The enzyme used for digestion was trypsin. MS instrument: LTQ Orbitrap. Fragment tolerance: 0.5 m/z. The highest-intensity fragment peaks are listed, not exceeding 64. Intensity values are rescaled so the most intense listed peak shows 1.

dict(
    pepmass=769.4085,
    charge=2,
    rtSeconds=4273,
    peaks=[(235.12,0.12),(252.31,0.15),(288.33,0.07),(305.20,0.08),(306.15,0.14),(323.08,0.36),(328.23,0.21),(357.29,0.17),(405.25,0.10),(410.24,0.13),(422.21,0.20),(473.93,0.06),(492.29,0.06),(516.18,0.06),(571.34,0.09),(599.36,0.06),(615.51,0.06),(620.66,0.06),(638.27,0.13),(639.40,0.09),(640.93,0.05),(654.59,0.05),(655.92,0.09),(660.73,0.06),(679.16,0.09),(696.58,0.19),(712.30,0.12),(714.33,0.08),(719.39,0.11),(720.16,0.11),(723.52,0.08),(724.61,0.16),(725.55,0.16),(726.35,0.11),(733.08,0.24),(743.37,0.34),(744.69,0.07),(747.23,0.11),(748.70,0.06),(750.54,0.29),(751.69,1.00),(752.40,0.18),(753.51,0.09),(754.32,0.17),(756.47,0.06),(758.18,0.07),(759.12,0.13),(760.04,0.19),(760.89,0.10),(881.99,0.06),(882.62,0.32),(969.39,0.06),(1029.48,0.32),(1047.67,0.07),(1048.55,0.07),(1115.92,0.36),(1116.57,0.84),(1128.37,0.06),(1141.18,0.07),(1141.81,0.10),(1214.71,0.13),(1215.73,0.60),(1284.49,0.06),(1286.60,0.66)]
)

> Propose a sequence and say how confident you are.
NHAVSFDPLFSAVK[Label:13C(6)]
Confidence: 99%

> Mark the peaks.
235.12 b2-NH3 or y2-NH3; 252.31 y2; 305.20 b3-H2O or y3-H2O; 306.15 b3-NH3; 323.08 b3 or y3; 405.25 b4-NH3; 410.24 y4; 422.21 b4; 492.29 b5-NH3; 638.27 b6-H2O; 712.30 y13++; 754.32 b7-NH3; 882.62 y8; 1029.48 y9; 1116.57 y10; 1128.37 b10; 1215.73 y11; 1286.60 y12 or b12

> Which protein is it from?
N-acetylated-alpha-linked acidic dipeptidase 2 (Naalad2, Q9CZR2), residues 614 to 627.

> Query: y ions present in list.
y2, y4, y8, y9, y10, y11 and y13.